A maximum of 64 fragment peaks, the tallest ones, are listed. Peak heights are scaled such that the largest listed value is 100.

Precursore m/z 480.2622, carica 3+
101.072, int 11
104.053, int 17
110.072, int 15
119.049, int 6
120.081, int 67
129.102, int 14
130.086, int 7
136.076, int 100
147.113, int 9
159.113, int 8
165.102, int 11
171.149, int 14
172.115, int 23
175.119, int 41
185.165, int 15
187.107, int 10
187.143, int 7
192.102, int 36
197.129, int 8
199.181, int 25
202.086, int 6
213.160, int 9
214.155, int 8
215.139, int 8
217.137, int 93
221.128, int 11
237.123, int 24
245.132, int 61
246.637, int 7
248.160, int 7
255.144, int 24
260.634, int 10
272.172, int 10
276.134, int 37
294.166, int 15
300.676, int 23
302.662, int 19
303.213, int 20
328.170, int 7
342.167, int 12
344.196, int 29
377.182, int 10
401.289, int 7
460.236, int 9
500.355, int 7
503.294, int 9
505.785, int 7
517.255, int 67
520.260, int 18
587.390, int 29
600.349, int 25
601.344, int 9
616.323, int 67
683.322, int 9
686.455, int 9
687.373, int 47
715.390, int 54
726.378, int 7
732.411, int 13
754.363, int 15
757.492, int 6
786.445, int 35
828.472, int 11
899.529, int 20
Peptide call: YTFQIVSPAEKR (confidence 99%)
Elemental formula: C66H103N17O19; Error: +2.2 ppm; Intensity explained: 34%; Cleavages seen: 7 of 11; Source protein: DCC interacting protein 13 beta (EmuJ_000769900, A0A068Y5Q7); Residues: 368-379; Taxon: Echinococcus multilocularis
Interpreted peaks: y1+ +R 175.119, y2+ +K 303.213, y4+ +AE 503.294, y5+ +P 600.349, y5++ 300.676, y6+ +S 687.373, y6++ 344.196, y7+ +V 786.445, y8+ +I 899.529, y9-NH3++ 505.785, a2+ 237.123, int(TFQ) 377.182, Q immonium 101.072, F immonium 120.081, Y immonium 136.076
Looks chimeric with: RHPEYAVSVLLR [z=3] - b2+ 294.166, y3+ 401.289, y4+ 500.355, b4+ 520.260, y5+ 587.390, b5+ 683.322, y6+ 686.455, b6+ 754.363, y7+ 757.492

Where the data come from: Organism: Echinococcus multilocularis. Conditions of this sample: material: metacestode vesicle tissue; method: nanoLC C18, Q Exactive, data-dependent label-free. Proteolytic enzyme: trypsin. How were the ions fragmented? By HCD.